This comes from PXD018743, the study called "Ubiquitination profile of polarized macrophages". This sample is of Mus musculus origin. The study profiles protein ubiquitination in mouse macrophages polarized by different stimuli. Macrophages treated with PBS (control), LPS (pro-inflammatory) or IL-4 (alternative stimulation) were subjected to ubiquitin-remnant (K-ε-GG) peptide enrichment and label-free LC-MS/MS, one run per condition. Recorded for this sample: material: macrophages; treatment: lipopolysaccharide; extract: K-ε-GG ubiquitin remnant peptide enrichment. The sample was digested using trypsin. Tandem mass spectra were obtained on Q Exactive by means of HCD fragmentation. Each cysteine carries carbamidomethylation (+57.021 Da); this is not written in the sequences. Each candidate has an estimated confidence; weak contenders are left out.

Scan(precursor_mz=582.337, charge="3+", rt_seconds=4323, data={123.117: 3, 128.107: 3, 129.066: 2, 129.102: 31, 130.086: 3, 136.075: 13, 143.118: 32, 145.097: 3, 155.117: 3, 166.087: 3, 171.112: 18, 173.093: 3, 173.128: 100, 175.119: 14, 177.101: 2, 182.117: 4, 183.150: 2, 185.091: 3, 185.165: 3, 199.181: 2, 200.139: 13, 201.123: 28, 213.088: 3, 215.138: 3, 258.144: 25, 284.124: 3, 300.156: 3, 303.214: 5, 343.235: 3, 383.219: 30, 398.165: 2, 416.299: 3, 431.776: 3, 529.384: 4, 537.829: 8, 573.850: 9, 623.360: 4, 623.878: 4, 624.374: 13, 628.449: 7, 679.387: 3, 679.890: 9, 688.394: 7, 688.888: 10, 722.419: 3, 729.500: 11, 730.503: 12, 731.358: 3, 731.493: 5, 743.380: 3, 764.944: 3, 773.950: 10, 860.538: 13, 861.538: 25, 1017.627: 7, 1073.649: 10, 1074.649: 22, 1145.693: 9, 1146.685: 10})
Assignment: SLGIETAGGVMTVLIKR - 70%; alternatively SLGLETAGGVMTVLIKR - 30%
Leucine and isoleucine cannot be told apart here.
Observed mass: 1743.989 Da
Matched peaks, assuming the first: {"175.119": "y1", "303.214": "y2", "416.299": "y3", "529.384": "y4", "628.449": "y5", "729.500": "y6", "860.538": "y7", "1073.649": "y10", "201.123": "b2", "258.144": "b3", "200.139": "y3-NH3^2", "679.387": "y13-NH3^2", "173.128": "a2", "129.066": "int. AG", "143.118": "int. LG-CO", "145.097": "int. TA-CO", "171.112": "int. LG", "173.093": "int. TA", "300.156": "int. GIE"}